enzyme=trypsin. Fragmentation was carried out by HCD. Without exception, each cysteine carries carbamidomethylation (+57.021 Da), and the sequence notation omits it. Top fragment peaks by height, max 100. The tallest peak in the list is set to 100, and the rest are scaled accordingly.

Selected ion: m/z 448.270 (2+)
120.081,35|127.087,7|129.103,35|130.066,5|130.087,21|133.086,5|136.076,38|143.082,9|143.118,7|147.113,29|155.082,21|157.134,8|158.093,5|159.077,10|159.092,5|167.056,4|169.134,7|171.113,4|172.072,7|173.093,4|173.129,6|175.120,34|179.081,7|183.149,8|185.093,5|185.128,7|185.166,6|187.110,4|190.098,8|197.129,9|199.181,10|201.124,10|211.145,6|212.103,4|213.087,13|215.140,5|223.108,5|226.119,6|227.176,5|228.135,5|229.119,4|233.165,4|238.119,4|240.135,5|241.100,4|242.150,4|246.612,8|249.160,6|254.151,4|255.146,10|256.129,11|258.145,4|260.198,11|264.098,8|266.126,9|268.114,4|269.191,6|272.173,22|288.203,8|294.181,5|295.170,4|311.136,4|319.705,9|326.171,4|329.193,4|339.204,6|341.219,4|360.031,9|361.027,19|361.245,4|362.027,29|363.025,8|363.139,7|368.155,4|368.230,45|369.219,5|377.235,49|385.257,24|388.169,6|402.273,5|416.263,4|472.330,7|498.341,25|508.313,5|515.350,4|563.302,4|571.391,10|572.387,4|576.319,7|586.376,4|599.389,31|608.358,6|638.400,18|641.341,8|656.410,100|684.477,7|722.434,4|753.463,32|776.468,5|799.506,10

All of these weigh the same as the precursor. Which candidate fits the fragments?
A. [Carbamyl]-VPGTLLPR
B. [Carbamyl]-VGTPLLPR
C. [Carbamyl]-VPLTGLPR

Best fit: A
Matching b and y ions: 10 for A, 7 for B and 8 for C.

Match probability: 99%
Peak labels:
656.41: y6
377.24: y7²⁺
368.23: y3-NH3
175.12: y1
753.46: y7
599.39: y5
498.34: y4
385.26: y3
272.17: y2
638.40: y6-H2O
256.13: internal PGT
255.15: y2-NH3
143.08: b1
319.71: y6-H2O²⁺
158.09: y1-NH3
240.14: b2
238.12: internal PGT-H2O